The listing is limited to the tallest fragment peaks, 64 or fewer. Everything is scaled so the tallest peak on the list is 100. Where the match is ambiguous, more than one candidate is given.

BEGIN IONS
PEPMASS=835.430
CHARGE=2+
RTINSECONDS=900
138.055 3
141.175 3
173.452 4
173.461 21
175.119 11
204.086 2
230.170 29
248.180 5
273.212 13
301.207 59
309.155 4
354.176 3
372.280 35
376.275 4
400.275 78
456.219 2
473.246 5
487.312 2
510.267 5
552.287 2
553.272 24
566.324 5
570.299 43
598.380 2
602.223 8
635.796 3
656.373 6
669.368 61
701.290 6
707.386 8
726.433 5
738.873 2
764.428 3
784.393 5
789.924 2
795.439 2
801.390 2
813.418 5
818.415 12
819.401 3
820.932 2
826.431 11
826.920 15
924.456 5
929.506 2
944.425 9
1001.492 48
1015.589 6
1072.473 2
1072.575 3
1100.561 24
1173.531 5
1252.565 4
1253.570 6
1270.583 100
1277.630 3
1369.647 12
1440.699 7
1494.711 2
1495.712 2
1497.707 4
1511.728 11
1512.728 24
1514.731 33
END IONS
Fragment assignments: 175.12: y1, 230.17: intact tag, 273.21: a1, 301.21: b1, 309.16: PPN internal, 372.28: a2, 400.28: b2, 456.22: y4-NH3, 473.25: y4, 552.29: y5-H2O, 553.27: y5-NH3, 570.30: y5, 598.38: b4, 602.22: PTQC(+57.02)D internal, 635.80: y11^2, 669.37: y6, 701.29: PTQC(+57.02)DV internal, 726.43: b5, 784.39: y7, 826.43: p-H2O^2, 826.92: p-NH3^2, 944.43: y8, 1001.49: b7, 1100.56: b8, 1173.53: y10, 1252.57: y11-H2O, 1270.58: y11, 1277.63: b10-NH3, 1369.65: y12
Candidates:
- (+229.16)-AVPTQC(+57.02)DVPPNSR, probability 0.99
Mods: a TMT 6/10/11-plex tag on the N-terminus and carbamidomethylation on C6; Monoisotopic mass: 1668.8456 Da; Bonds covered: 10 of 12; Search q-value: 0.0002; From protein: Lysosomal alpha-glucosidase (GAA, P10253); Position in protein: 77-89; Measured neutral mass: 1668.845 Da

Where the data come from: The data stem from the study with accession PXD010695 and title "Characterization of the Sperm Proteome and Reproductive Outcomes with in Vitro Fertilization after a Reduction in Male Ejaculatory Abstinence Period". Taxon: Homo sapiens. Experimental condition: material: sperm from semen; clinical group: normal. Digestion enzyme: trypsin. Spectra were acquired by HCD fragmentation; the instrument was Orbitrap Fusion.